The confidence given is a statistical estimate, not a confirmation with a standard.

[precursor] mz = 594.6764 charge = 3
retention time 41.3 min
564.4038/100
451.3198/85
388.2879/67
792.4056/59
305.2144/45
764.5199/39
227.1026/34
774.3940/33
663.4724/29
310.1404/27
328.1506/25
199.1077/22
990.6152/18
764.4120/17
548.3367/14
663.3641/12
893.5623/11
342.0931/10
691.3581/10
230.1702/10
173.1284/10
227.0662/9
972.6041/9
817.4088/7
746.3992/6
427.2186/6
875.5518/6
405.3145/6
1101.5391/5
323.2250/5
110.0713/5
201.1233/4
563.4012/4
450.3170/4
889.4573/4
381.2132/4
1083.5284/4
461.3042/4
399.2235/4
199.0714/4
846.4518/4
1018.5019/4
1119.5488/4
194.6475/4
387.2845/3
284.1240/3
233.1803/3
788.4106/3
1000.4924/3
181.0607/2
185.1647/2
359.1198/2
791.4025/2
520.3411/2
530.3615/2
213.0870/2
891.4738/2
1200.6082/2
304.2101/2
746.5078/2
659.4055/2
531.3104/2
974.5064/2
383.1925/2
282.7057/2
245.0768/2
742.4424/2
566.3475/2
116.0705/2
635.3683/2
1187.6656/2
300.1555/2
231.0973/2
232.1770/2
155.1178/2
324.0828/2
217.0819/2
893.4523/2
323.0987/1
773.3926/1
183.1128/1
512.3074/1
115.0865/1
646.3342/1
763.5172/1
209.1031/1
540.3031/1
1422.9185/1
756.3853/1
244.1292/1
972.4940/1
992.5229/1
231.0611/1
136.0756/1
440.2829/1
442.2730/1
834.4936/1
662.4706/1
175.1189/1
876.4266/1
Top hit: EDDK[+304.2071]PETVIK[+304.2071] - 99%
Matched intensity: 75%; Source protein: GTP:AMP phosphotransferase AK3, mitochondrial (Ak3, P29411); Residues: 162-171; Taxon: Rattus norvegicus
Ions assigned:
451.3198	y1 +K[+304.2071]
564.4038	y2 +I
282.7057	y2^2
663.4724	y3 +V
764.5199	y4 +T
893.5623	y5 +E
990.6152	y6 +P
1422.9185	y7 +K[+304.2071]
245.0768	b2 +ED
792.4056	b4 +DK[+304.2071]
889.4573	b5 +P
1018.5019	b6 +E
1119.5488	b7 +T
746.5078	y4-H2O
875.5518	y5-H2O
972.6041	y6-H2O
227.0662	b2-H2O
342.0931	b3-H2O
774.3940	b4-H2O
1000.4924	b6-H2O
1101.5391	b7-H2O
1200.6082	b8-H2O
217.0819	a2
764.4120	a4
173.1284	internal TV-CO
183.1128	internal TV-H2O
199.1077	internal PE-CO
201.1233	internal TV
213.0870	internal ET-H2O
227.1026	internal PE
231.0611	internal DD
231.0973	internal ET
310.1404	internal PET-H2O
328.1506	internal PET
427.2186	internal PETV
520.3411	internal DK[+304.2071]-CO
530.3615	internal K[+304.2071]P
540.3031	internal PETVI
548.3367	internal DK[+304.2071]
659.4055	internal K[+304.2071]PE
663.3641	internal DDK[+304.2071]
305.2144	whole tag

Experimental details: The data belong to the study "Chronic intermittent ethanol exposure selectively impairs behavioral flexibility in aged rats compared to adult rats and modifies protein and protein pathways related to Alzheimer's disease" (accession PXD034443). The material is from Rattus norvegicus. Proteolytic enzyme: trypsin. For these measurements the instrument was Q Exactive HF.